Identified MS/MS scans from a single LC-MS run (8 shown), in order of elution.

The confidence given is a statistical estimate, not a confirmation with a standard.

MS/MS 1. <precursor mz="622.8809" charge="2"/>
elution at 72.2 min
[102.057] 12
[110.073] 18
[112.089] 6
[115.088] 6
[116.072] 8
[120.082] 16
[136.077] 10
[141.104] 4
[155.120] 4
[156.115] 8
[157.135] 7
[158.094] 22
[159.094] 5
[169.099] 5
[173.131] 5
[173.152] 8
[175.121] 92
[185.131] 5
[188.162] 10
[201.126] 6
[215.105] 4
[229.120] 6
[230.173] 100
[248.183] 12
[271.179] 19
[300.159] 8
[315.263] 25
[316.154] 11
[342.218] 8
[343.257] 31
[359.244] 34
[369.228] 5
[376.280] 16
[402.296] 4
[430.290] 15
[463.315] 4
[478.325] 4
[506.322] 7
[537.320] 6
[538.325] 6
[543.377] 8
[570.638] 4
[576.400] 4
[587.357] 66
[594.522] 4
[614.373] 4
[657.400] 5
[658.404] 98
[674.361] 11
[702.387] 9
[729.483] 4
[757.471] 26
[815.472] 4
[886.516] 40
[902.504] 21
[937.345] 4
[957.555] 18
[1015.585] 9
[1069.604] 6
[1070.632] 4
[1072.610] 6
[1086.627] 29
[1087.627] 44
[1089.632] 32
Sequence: [TMT6plex]-LSLDVEALR
Probability correct: 99%
Molecular formula: C52[13C]4H98N13[15N]O17
Matched intensity: 69%
Backbone bonds with an ion: 8 of 8
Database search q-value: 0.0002
Matched peaks:
[102.057] 12 [E immonium]
[110.073] 18 [?]
[112.089] 6 [R-NH3 immonium]
[115.088] 6 [?]
[116.072] 8 [?]
[120.082] 16 [?]
[136.077] 10 [?]
[141.104] 4 [?]
[155.120] 4 [?]
[156.115] 8 [?]
[157.135] 7 [internal AL-CO]
[158.094] 22 [y1-NH3]
[159.094] 5 [?]
[169.099] 5 [?]
[173.131] 5 [internal SL-CO]
[173.152] 8 [?]
[175.121] 92 [y1]
[185.131] 5 [internal AL]
[188.162] 10 [?]
[201.126] 6 [internal SL]
[215.105] 4 [internal DV]
[229.120] 6 [internal LD]
[230.173] 100 [whole tag]
[248.183] 12 [?]
[271.179] 19 [y2-NH3]
[300.159] 8 [internal VEA]
[315.263] 25 [a1]
[316.154] 11 [internal SLD]
[342.218] 8 [y3-NH3]
[343.257] 31 [b1]
[359.244] 34 [y3]
[369.228] 5 [?]
[376.280] 16 [?]
[402.296] 4 [a2]
[430.290] 15 [b2]
[463.315] 4 [?]
[478.325] 4 [?]
[506.322] 7 [?]
[537.320] 6 [?]
[538.325] 6 [?]
[543.377] 8 [b3]
[570.638] 4 [?]
[576.400] 4 [?]
[587.357] 66 [y5]
[594.522] 4 [?]
[614.373] 4 [parent-NH3++]
[657.400] 5 [?]
[658.404] 98 [b4]
[674.361] 11 [?]
[702.387] 9 [y6]
[729.483] 4 [a5]
[757.471] 26 [b5]
[815.472] 4 [y7]
[886.516] 40 [b6]
[902.504] 21 [y8]
[937.345] 4 [?]
[957.555] 18 [b7]
[1015.585] 9 [?]
[1069.604] 6 [?]
[1070.632] 4 [b8]
[1072.610] 6 [?]
[1086.627] 29 [?]
[1087.627] 44 [?]
[1089.632] 32 [?]

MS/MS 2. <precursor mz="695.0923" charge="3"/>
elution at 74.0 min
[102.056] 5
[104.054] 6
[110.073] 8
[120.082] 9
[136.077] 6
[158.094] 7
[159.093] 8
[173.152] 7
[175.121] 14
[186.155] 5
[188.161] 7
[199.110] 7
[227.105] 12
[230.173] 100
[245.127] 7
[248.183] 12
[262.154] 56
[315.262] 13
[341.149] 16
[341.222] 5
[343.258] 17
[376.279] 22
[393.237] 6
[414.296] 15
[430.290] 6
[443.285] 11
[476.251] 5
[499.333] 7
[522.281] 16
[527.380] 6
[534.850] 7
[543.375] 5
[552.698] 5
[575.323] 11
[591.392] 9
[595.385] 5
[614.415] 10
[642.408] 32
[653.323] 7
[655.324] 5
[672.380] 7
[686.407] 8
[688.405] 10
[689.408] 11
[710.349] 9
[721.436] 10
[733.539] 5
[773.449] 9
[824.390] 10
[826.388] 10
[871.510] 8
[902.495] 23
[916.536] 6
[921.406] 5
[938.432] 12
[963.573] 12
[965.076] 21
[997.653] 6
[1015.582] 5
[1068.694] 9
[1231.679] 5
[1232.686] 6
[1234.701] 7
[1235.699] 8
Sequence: [TMT6plex]-LALDMEIATYK[TMT6plex]K[TMT6plex]
Probability correct: 99%
Molecular formula: C87[13C]12H166N17[15N]3O25S
Matched intensity: 44%
Backbone bonds with an ion: 10 of 11
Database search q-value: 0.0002
Matched peaks:
[102.056] 5 [E immonium]
[104.054] 6 [M immonium]
[110.073] 8 [?]
[120.082] 9 [?]
[136.077] 6 [Y immonium]
[158.094] 7 [?]
[159.093] 8 [?]
[173.152] 7 [?]
[175.121] 14 [?]
[186.155] 5 [?]
[188.161] 7 [?]
[199.110] 7 [?]
[227.105] 12 [?]
[230.173] 100 [whole tag]
[245.127] 7 [?]
[248.183] 12 [?]
[262.154] 56 [?]
[315.262] 13 [a1]
[341.149] 16 [?]
[341.222] 5 [?]
[343.258] 17 [b1]
[376.279] 22 [y1]
[393.237] 6 [?]
[414.296] 15 [b2]
[430.290] 6 [?]
[443.285] 11 [?]
[476.251] 5 [?]
[499.333] 7 [y4++]
[522.281] 16 [?]
[527.380] 6 [b3]
[534.850] 7 [y5++]
[543.375] 5 [?]
[552.698] 5 [?]
[575.323] 11 [?]
[591.392] 9 [y6++]
[595.385] 5 [?]
[614.415] 10 [a4]
[642.408] 32 [b4]
[653.323] 7 [?]
[655.324] 5 [?]
[672.380] 7 [?]
[686.407] 8 [?]
[688.405] 10 [?]
[689.408] 11 [?]
[710.349] 9 [?]
[721.436] 10 [y8++]
[733.539] 5 [y2]
[773.449] 9 [b5]
[824.390] 10 [?]
[826.388] 10 [?]
[871.510] 8 [?]
[902.495] 23 [b6]
[916.536] 6 [?]
[921.406] 5 [?]
[938.432] 12 [?]
[963.573] 12 [?]
[965.076] 21 [?]
[997.653] 6 [y4]
[1015.582] 5 [b7]
[1068.694] 9 [y5]
[1231.679] 5 [?]
[1232.686] 6 [?]
[1234.701] 7 [?]
[1235.699] 8 [?]
Probably mixed in: [TMT6plex]-YEMGNNPENLLVVDSR, 3+, precursor 693.69. Ions: y1 175.121, y2 262.154, y4 476.251, b2 522.281, y5 575.323, b3 653.323, y6 688.405, b4 710.349, b5 824.390, b6 938.432

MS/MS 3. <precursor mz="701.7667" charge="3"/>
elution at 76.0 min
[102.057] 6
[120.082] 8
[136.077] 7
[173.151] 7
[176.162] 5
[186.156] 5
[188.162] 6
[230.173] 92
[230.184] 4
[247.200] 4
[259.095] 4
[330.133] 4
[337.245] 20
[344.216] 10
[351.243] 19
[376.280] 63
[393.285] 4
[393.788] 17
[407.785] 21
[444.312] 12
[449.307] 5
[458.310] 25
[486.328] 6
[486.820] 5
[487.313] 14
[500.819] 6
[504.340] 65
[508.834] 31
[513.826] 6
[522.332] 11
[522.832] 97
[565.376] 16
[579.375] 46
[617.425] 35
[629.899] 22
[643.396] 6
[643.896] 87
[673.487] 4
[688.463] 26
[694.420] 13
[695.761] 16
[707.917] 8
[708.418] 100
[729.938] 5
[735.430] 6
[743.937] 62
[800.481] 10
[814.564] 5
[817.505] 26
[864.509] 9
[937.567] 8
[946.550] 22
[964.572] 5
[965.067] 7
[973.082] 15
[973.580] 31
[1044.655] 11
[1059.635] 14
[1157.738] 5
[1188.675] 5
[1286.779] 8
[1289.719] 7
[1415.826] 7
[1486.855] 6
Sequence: [TMT6plex]-NK[TMT6plex]LTELEEALQK[TMT6plex]
Probability correct: 99%
Molecular formula: C85[13C]12H166N19[15N]3O28
Matched intensity: 77%
Backbone bonds with an ion: 11 of 11
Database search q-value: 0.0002
Matched peaks:
[102.057] 6 [E immonium]
[120.082] 8 [?]
[136.077] 7 [?]
[173.151] 7 [?]
[176.162] 5 [?]
[186.156] 5 [?]
[188.162] 6 [?]
[230.173] 92 [whole tag]
[230.184] 4 [?]
[247.200] 4 [?]
[259.095] 4 [internal EE]
[330.133] 4 [internal EEA]
[337.245] 20 [?]
[344.216] 10 [b1]
[351.243] 19 [b2++]
[376.280] 63 [y1]
[393.285] 4 [?]
[393.788] 17 [?]
[407.785] 21 [b3++]
[444.312] 12 [?]
[449.307] 5 [b4-H2O++]
[458.310] 25 [b4++]
[486.328] 6 [y2-H2O]
[486.820] 5 [?]
[487.313] 14 [y2-NH3]
[500.819] 6 [?]
[504.340] 65 [y2]
[508.834] 31 [?]
[513.826] 6 [b5-H2O++]
[522.332] 11 [?]
[522.832] 97 [b5++]
[565.376] 16 [?]
[579.375] 46 [b6++]
[617.425] 35 [y3]
[629.899] 22 [?]
[643.396] 6 [?]
[643.896] 87 [b7++]
[673.487] 4 [a2]
[688.463] 26 [y4]
[694.420] 13 [?]
[695.761] 16 [parent-H2O+++]
[707.917] 8 [?]
[708.418] 100 [b8++]
[729.938] 5 [?]
[735.430] 6 [b9-NH3++]
[743.937] 62 [b9++]
[800.481] 10 [b10++]
[814.564] 5 [b3]
[817.505] 26 [y5]
[864.509] 9 [b11++]
[937.567] 8 [?]
[946.550] 22 [y6]
[964.572] 5 [?]
[965.067] 7 [?]
[973.082] 15 [?]
[973.580] 31 [?]
[1044.655] 11 [b5]
[1059.635] 14 [y7]
[1157.738] 5 [b6]
[1188.675] 5 [y8]
[1286.779] 8 [b7]
[1289.719] 7 [y9]
[1415.826] 7 [b8]
[1486.855] 6 [b9]

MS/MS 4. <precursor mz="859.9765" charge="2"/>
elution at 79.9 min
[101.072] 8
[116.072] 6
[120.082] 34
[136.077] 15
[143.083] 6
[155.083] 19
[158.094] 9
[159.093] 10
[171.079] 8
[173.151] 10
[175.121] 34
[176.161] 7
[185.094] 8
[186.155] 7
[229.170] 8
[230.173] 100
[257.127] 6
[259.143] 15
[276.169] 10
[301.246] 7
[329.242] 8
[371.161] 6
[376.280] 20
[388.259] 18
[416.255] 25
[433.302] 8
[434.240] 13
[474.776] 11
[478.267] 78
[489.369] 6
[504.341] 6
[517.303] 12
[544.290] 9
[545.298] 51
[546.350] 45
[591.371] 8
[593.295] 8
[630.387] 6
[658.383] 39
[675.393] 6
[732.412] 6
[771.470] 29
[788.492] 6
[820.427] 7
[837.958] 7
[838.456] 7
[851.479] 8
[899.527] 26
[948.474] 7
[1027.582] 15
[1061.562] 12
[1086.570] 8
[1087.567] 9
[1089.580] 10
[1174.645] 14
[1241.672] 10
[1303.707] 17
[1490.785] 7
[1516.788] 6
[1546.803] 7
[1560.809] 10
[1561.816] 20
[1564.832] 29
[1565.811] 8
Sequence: [TMT6plex]-WELLQQVDTTTR
Probability correct: 99%
Molecular formula: C73[13C]4H124N19[15N]O24
Matched intensity: 57%
Backbone bonds with an ion: 10 of 11
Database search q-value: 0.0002
Matched peaks:
[101.072] 8 [Q immonium]
[116.072] 6 [?]
[120.082] 34 [?]
[136.077] 15 [?]
[143.083] 6 [?]
[155.083] 19 [?]
[158.094] 9 [y1-NH3]
[159.093] 10 [W immonium]
[171.079] 8 [?]
[173.151] 10 [?]
[175.121] 34 [y1]
[176.161] 7 [?]
[185.094] 8 [?]
[186.155] 7 [?]
[229.170] 8 [?]
[230.173] 100 [whole tag]
[257.127] 6 [internal QQ]
[259.143] 15 [y2-NH3]
[276.169] 10 [y2]
[301.246] 7 [?]
[329.242] 8 [?]
[371.161] 6 [?]
[376.280] 20 [?]
[388.259] 18 [a1]
[416.255] 25 [b1]
[433.302] 8 [?]
[434.240] 13 [?]
[474.776] 11 [?]
[478.267] 78 [y4]
[489.369] 6 [?]
[504.341] 6 [?]
[517.303] 12 [a2]
[544.290] 9 [?]
[545.298] 51 [b2]
[546.350] 45 [?]
[591.371] 8 [?]
[593.295] 8 [y5]
[630.387] 6 [a3]
[658.383] 39 [b3]
[675.393] 6 [?]
[732.412] 6 [?]
[771.470] 29 [b4]
[788.492] 6 [?]
[820.427] 7 [y7]
[837.958] 7 [?]
[838.456] 7 [?]
[851.479] 8 [?]
[899.527] 26 [b5]
[948.474] 7 [y8]
[1027.582] 15 [b6]
[1061.562] 12 [y9]
[1086.570] 8 [?]
[1087.567] 9 [?]
[1089.580] 10 [?]
[1174.645] 14 [y10]
[1241.672] 10 [b8]
[1303.707] 17 [y11]
[1490.785] 7 [?]
[1516.788] 6 [?]
[1546.803] 7 [?]
[1560.809] 10 [?]
[1561.816] 20 [?]
[1564.832] 29 [?]
[1565.811] 8 [?]

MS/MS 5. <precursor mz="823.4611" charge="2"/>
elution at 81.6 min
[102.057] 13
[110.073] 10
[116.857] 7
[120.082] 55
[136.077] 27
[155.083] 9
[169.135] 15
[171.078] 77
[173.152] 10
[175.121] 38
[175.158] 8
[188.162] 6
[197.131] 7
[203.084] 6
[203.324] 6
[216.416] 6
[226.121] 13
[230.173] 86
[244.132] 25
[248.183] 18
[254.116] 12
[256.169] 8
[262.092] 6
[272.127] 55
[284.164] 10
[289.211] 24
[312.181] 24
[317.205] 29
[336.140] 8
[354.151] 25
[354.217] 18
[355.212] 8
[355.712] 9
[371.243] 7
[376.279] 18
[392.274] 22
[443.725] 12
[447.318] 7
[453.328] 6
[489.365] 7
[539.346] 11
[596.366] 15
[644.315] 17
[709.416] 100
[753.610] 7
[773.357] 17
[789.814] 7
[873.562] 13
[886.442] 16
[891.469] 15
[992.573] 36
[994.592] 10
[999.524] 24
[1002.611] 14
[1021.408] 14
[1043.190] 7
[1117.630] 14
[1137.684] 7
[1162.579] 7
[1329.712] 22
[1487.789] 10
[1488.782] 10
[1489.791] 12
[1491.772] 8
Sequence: [TMT6plex]-SPDDELLYLPVR
Probability correct: 99%
Molecular formula: C72[13C]4H121N16[15N]O23
Matched intensity: 33%
Backbone bonds with an ion: 9 of 11
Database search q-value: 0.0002
Matched peaks:
[102.057] 13 [E immonium]
[110.073] 10 [?]
[116.857] 7 [?]
[120.082] 55 [?]
[136.077] 27 [Y immonium]
[155.083] 9 [?]
[169.135] 15 [?]
[171.078] 77 [?]
[173.152] 10 [?]
[175.121] 38 [y1]
[175.158] 8 [?]
[188.162] 6 [?]
[197.131] 7 [?]
[203.084] 6 [?]
[203.324] 6 [?]
[216.416] 6 [?]
[226.121] 13 [?]
[230.173] 86 [whole tag]
[244.132] 25 [?]
[248.183] 18 [?]
[254.116] 12 [?]
[256.169] 8 [?]
[262.092] 6 [?]
[272.127] 55 [?]
[284.164] 10 [?]
[289.211] 24 [a1]
[312.181] 24 [?]
[317.205] 29 [b1]
[336.140] 8 [?]
[354.151] 25 [?]
[354.217] 18 [y3-NH3]
[355.212] 8 [?]
[355.712] 9 [?]
[371.243] 7 [y3]
[376.279] 18 [?]
[392.274] 22 [?]
[443.725] 12 [?]
[447.318] 7 [?]
[453.328] 6 [?]
[489.365] 7 [?]
[539.346] 11 [?]
[596.366] 15 [?]
[644.315] 17 [b4]
[709.416] 100 [?]
[753.610] 7 [?]
[773.357] 17 [b5]
[789.814] 7 [?]
[873.562] 13 [y7]
[886.442] 16 [b6]
[891.469] 15 [?]
[992.573] 36 [?]
[994.592] 10 [?]
[999.524] 24 [b7]
[1002.611] 14 [y8]
[1021.408] 14 [?]
[1043.190] 7 [?]
[1117.630] 14 [y9]
[1137.684] 7 [?]
[1162.579] 7 [b8]
[1329.712] 22 [y11]
[1487.789] 10 [?]
[1488.782] 10 [?]
[1489.791] 12 [?]
[1491.772] 8 [?]

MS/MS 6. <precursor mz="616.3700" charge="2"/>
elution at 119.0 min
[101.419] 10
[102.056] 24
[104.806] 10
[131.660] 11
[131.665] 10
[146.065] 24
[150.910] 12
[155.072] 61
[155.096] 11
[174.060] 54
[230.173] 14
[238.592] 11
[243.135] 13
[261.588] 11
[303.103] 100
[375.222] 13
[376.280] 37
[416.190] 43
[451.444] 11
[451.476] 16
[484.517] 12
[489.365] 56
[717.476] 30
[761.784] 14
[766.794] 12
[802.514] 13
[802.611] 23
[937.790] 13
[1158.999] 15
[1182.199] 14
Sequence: [Acetyl]-MELVEVLK[TMT6plex]
Probability correct: 99%
Molecular formula: C53[13C]4H99N10[15N]O16S
Matched intensity: 56%
Backbone bonds with an ion: 6 of 7
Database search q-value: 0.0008
Matched peaks:
[101.419] 10 [?]
[102.056] 24 [E immonium]
[104.806] 10 [?]
[131.660] 11 [?]
[131.665] 10 [?]
[146.065] 24 [a1]
[150.910] 12 [?]
[155.072] 61 [?]
[155.096] 11 [?]
[174.060] 54 [b1]
[230.173] 14 [whole tag]
[238.592] 11 [?]
[243.135] 13 [internal EL]
[261.588] 11 [?]
[303.103] 100 [b2]
[375.222] 13 [?]
[376.280] 37 [y1]
[416.190] 43 [b3]
[451.444] 11 [?]
[451.476] 16 [?]
[484.517] 12 [?]
[489.365] 56 [y2]
[717.476] 30 [y4]
[761.784] 14 [?]
[766.794] 12 [?]
[802.514] 13 [?]
[802.611] 23 [?]
[937.790] 13 [?]
[1158.999] 15 [?]
[1182.199] 14 [?]

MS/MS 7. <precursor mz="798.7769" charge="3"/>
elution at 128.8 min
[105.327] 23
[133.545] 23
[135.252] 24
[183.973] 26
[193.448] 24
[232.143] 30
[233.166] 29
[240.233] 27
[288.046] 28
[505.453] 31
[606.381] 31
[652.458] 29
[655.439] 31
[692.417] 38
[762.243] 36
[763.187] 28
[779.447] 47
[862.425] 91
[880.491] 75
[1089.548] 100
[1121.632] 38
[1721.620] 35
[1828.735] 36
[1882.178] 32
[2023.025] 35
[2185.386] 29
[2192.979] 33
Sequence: [TMT6plex]-MISEGDIGGIAQITSSLFLGR
Probability correct: 90%
Molecular formula: C102[13C]4H177N26[15N]O33S
Matched intensity: 41%
Backbone bonds with an ion: 7 of 20
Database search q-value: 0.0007
Matched peaks:
[105.327] 23 [?]
[133.545] 23 [?]
[135.252] 24 [?]
[183.973] 26 [?]
[193.448] 24 [?]
[232.143] 30 [y2]
[233.166] 29 [?]
[240.233] 27 [?]
[288.046] 28 [?]
[505.453] 31 [?]
[606.381] 31 [?]
[652.458] 29 [?]
[655.439] 31 [?]
[692.417] 38 [y6]
[762.243] 36 [?]
[763.187] 28 [?]
[779.447] 47 [y7]
[862.425] 91 [b6]
[880.491] 75 [y8]
[1089.548] 100 [b9]
[1121.632] 38 [y10]
[1721.620] 35 [?]
[1828.735] 36 [?]
[1882.178] 32 [?]
[2023.025] 35 [?]
[2185.386] 29 [?]
[2192.979] 33 [?]

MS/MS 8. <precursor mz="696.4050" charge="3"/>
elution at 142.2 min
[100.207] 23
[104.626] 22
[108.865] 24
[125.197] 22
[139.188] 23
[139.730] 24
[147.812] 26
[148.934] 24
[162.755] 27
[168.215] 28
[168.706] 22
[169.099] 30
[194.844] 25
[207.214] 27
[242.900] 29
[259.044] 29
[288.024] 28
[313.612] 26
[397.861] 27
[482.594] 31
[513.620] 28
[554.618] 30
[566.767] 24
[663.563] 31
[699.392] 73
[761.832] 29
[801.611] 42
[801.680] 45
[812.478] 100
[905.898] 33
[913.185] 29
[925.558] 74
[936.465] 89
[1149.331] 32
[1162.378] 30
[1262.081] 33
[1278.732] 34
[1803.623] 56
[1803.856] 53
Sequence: [TMT6plex]-DPLSGLLLLPAMLEGYR
Probability correct: 90%
Molecular formula: C93[13C]4H160N21[15N]O26S
Matched intensity: 24%
Backbone bonds with an ion: 4 of 16
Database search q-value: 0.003
Matched peaks:
[100.207] 23 [?]
[104.626] 22 [?]
[108.865] 24 [?]
[125.197] 22 [?]
[139.188] 23 [?]
[139.730] 24 [?]
[147.812] 26 [?]
[148.934] 24 [?]
[162.755] 27 [?]
[168.215] 28 [?]
[168.706] 22 [?]
[169.099] 30 [?]
[194.844] 25 [?]
[207.214] 27 [?]
[242.900] 29 [?]
[259.044] 29 [?]
[288.024] 28 [?]
[313.612] 26 [?]
[397.861] 27 [?]
[482.594] 31 [?]
[513.620] 28 [?]
[554.618] 30 [?]
[566.767] 24 [?]
[663.563] 31 [?]
[699.392] 73 [b5]
[761.832] 29 [?]
[801.611] 42 [?]
[801.680] 45 [?]
[812.478] 100 [b6]
[905.898] 33 [?]
[913.185] 29 [?]
[925.558] 74 [b7]
[936.465] 89 [y8]
[1149.331] 32 [?]
[1162.378] 30 [?]
[1262.081] 33 [?]
[1278.732] 34 [?]
[1803.623] 56 [?]
[1803.856] 53 [?]

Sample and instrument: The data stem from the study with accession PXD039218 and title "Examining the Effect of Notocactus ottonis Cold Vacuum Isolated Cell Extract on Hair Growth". Experimental condition: organism: Mus musculus; material: skin; treatment: vehicle (propylene glycol, ethanol, water); time: 1 week; fraction: 4. Peptides were produced with trypsin as the protease. The measurements used Q Exactive as the mass spectrometer and HCD for fragmentation.